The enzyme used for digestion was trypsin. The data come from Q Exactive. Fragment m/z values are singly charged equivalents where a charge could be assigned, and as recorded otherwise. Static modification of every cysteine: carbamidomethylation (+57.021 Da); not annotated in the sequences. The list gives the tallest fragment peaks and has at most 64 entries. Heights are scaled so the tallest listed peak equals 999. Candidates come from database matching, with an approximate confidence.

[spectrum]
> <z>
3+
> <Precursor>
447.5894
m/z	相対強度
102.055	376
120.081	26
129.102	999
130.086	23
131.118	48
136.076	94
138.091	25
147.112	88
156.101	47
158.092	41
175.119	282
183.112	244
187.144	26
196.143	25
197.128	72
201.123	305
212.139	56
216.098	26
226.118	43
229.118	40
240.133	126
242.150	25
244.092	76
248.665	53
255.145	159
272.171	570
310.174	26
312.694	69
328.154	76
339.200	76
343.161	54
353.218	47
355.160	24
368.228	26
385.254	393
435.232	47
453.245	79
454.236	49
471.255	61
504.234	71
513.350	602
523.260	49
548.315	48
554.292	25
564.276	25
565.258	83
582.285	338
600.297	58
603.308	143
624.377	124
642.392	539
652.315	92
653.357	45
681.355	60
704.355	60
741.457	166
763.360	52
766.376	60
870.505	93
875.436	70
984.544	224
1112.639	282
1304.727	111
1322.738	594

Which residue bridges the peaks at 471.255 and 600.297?
That is a gap of 129.042, so it matches glutamate (E) (residue mass 129.043).

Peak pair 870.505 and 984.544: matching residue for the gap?
Subtraction gives 114.039, which matches the residue mass of asparagine (N) (114.043).

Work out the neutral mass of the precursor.
1339.746 Da, i.e. (m/z − 1.00728) × 3.

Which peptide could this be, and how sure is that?
1. EVKNEVEKLPR [high, 99%]

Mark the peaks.
175.119	y1
272.171	y2
385.254	y3
513.350	y4
642.392	y5
741.457	y6
870.505	y7
984.544	y8
1112.639	y9
229.118	b2
471.255	b4
600.297	b5
158.092	y1-NH3
255.145	y2-NH3
368.228	y3-NH3
248.665	y4-NH3++
624.377	y5-H2O
312.694	y5-H2O++
548.315	y9-NH3++
339.200	b3-H2O
453.245	b4-H2O
582.285	b5-H2O
681.355	b6-H2O
102.055	a1
201.123	a2
216.098	int(NE-CO)
244.092	int(NE)
343.161	int(NEV)

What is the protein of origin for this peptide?
Serine/threonine-protein kinase 10 (STK10, O94804), residues 663 to 673.

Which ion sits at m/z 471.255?
m/z 471.255 is identified as b4, representing the first 4 residues (EVKN), charge 1+.